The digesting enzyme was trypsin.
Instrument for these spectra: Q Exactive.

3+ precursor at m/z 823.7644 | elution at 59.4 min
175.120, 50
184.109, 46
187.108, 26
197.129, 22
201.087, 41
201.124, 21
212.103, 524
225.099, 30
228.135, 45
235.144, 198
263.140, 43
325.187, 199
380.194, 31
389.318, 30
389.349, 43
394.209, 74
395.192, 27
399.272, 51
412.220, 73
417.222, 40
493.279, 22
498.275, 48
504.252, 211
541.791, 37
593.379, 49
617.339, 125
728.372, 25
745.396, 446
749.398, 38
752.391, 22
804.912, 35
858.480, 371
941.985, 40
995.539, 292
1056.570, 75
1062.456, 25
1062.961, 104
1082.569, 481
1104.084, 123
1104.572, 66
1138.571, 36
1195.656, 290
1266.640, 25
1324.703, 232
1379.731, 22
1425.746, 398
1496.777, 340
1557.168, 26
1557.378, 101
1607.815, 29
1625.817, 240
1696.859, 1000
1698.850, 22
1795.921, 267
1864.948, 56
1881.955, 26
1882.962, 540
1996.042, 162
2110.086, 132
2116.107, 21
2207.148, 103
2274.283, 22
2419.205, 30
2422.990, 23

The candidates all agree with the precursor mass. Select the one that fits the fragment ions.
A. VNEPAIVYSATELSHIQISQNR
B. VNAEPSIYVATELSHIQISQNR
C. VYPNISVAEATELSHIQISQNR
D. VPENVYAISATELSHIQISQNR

Option C, VYPNISVAEATELSHIQISQNR.

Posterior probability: 0.99
Ions assigned: 1696.859: y15, 1882.962: y17, 212.103: internal PN, 1082.569: y9, 745.396: y6, 1425.746: y12, 858.480: y7, 1496.777: y13, 995.539: y8, 1195.656: y10, 1795.921: y16, 1625.817: y14, 1324.703: y11, 504.252: y4, 325.187: internal PNI, 235.144: a2, 1996.042: y18, 2110.086: y19, 617.339: y5, 1104.084: y20^2+, 2207.148: y20, 412.220: internal PNIS, 1864.948: y17-H2O, 175.120: y1, 498.275: y8^2+, 184.109: internal PN-CO, 228.135: internal NI, 263.140: b2, 201.087: internal AE, 941.985: y17^2+, 417.222: y3, 541.791: y9^2+, 804.912: y14-NH3^2+, 225.099: internal SH, 1607.815: y14-H2O, 187.108: internal SV, 728.372: y6-NH3, 201.124: internal IS